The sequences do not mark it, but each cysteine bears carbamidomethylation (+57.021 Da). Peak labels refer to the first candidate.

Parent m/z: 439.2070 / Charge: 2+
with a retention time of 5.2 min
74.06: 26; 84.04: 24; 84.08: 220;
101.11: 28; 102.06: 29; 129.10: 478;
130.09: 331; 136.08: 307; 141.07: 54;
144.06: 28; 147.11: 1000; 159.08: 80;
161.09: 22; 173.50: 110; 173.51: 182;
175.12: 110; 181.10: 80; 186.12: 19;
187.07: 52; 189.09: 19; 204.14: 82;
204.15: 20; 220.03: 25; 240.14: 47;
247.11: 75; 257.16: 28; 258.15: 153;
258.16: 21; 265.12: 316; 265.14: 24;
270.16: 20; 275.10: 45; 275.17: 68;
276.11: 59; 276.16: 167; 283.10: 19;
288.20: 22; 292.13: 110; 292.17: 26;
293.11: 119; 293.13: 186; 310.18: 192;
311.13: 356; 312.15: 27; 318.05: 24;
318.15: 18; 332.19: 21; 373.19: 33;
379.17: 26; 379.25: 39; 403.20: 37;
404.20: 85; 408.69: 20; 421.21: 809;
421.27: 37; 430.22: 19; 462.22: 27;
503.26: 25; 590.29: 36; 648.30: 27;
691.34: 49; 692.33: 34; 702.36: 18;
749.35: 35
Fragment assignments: 74.06 -> imm. T, 84.04 -> imm. E-H2O, 84.08 -> imm. K-NH3, 101.11 -> imm. K, 102.06 -> imm. E, 129.10 -> y1-H2O, 130.09 -> y1-NH3, 147.11 -> y1, 159.08 -> a2, 187.07 -> b2, 257.16 -> y2-H2O, 258.15 -> y2-NH3, 275.17 -> y2, 332.19 -> y3, 503.26 -> y5, 590.29 -> y6, 691.34 -> y7
Interpretation: GETSGNGQK
Match confidence: 0.99
Close rivals: none in contention
Mods: none; Chemical formula: C33H56N12O16; Share of listed intensity explained: 39%; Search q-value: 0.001; Protein's organism: Saccharomyces cerevisiae

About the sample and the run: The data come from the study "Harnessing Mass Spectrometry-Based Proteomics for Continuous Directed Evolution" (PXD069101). Sample origin: Saccharomyces cerevisiae. The sample: method: nano C18 LC, Orbitrap Fusion DDA, label-free. The proteins underwent trypsin digestion. Fragmented using HCD.